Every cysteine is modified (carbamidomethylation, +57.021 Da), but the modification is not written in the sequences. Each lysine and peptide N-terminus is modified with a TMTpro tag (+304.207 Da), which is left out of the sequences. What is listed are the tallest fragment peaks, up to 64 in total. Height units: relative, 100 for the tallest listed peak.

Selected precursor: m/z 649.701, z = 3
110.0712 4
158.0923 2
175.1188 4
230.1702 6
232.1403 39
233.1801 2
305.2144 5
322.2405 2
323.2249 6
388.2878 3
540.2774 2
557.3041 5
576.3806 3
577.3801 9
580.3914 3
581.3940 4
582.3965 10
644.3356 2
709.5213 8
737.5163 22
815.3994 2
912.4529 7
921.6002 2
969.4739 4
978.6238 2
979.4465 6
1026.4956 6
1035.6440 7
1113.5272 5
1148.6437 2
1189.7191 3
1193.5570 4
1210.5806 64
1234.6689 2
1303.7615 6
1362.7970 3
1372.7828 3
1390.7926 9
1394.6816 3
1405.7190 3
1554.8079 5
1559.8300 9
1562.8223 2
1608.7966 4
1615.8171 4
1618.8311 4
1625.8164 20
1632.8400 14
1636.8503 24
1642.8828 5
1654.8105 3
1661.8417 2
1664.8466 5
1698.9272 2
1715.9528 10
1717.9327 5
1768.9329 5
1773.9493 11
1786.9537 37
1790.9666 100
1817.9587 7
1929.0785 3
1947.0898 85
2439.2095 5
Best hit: KPSGGPGNSPLDGR [very high]
Modified residues: only the fixed ones; Calculated mass: 1946.0831 Da; Intensity explained: 48%; Cleavages seen: 11 of 13; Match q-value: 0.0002; Neutral mass: 1946.081 Da; Order not fixed by the main ion series: P10-D12
Peak labels:
1947.0898: precursor
1210.5806: y13
232.1403: y2
737.5163: b1
1715.9528: b12
1390.7926: b9
709.5213: a1
1035.6440: b5
912.4529: y9
1303.7615: b8
1026.4956: y11
305.2144: cleaved tag
557.3041: y5
1113.5272: y12
175.1188: y1
969.4739: y10
1193.5570: y13-NH3
1372.7828: b9-H2O
1362.7970: a9
1189.7191: b7
644.3356: y6
921.6002: b3
1698.9272: b12-NH3
815.3994: y8
158.0923: y1-NH3
978.6238: b4
540.2774: y5-NH3

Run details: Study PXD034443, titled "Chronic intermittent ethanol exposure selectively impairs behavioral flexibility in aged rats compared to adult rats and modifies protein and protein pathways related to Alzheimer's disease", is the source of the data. Sample source (organism): Rattus norvegicus. The sample: material: hippocampus; time: young adult (8 weeks old at start); tmt mix: ethanol gavage and water gavage rats; fraction: 9. Protease: trypsin. Mass spectrometer: Q Exactive HF.